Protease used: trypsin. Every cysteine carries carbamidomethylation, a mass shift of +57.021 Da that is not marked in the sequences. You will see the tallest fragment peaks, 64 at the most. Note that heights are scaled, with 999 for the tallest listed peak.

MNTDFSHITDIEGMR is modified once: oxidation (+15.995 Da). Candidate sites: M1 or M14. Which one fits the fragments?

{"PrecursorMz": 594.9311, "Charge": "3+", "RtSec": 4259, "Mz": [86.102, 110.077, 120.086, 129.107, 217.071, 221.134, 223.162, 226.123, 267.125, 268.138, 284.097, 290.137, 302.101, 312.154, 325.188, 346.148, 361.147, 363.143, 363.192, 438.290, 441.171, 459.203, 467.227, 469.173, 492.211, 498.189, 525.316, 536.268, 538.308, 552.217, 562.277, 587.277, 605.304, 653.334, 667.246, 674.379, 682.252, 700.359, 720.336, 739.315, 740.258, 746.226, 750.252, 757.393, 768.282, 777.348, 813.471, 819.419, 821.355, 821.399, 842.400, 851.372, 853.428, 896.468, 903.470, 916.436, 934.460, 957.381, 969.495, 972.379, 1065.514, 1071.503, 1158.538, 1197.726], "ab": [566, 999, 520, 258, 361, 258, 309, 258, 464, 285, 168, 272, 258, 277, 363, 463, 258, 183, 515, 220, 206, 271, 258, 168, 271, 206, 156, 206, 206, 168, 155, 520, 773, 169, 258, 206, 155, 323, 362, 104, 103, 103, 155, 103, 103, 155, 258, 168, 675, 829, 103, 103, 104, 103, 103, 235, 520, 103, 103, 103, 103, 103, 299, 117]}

Site: M1. Peptide: M[Oxidation]NTDFSHITDIEGMR. Checked against y5+ at 605.304, y7+ at 821.399 and y8+ at 934.460: M1 fits, no fit for M14.

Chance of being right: 99%
Peaks accounted for: y3-NH3+ = 346.148, b3+ = 363.143, y3+ = 363.192, int(TDIE) = 459.203, int(HITD) = 467.227, y4+ = 492.211, y9++ = 536.268, y5-H2O+ = 587.277, y5+ = 605.304, y11++ = 653.334, y6+ = 720.336, b13++ = 739.315, y7+ = 821.399, y8-H2O+ = 916.436, y8+ = 934.460, y9+ = 1071.503, y10+ = 1158.538